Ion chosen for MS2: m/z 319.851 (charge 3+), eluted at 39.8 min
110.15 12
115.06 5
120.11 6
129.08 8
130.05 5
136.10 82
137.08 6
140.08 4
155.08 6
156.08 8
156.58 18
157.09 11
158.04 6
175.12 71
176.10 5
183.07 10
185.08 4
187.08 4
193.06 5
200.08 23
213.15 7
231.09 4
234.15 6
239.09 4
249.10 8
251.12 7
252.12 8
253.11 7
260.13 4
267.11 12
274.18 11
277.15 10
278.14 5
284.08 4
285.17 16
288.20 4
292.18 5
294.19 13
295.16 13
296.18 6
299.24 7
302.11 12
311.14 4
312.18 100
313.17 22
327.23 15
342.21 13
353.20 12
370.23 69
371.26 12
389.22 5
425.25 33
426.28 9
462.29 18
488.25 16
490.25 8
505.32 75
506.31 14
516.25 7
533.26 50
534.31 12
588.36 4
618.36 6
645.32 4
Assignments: y1 = 175.12 | y2 = 312.18 | y2^2 = 156.58 | y3 = 425.25 | y4 = 588.36 | y5 = 645.32 | b1 = 200.08 | b3 = 370.23 | b4 = 533.26 | b4^2 = 267.11 | y2-H2O = 294.19 | b3-NH3 = 353.20 | a2 = 285.17 | a3 = 342.21 | y1-H2O or b2^2 = 157.09 | Imm-H = 110.15 | Imm-Y = 136.10 | b3 isotope = 371.26 | y3 isotope = 426.28 | b4 isotope = 534.31
Hits:
  (+43.01)-RLGYIHR [high]
Modified residues: carbamylation on the N-terminus; Chemical formula: C42H68N16O10; Bonds covered: 6 of 6; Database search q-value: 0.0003; Source protein: ATP-dependent RNA helicase A (DHX9, Q08211); Protein's organism: Homo sapiens; Neutral mass: 956.531 Da; Stretches of unproven order: none

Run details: Source species: Homo sapiens. The proteins were cleaved with trypsin. The fragmentation method was HCD, and the measurements were made on Orbitrap Fusion Lumos. Expect fragment mass errors of up to 0.5 m/z.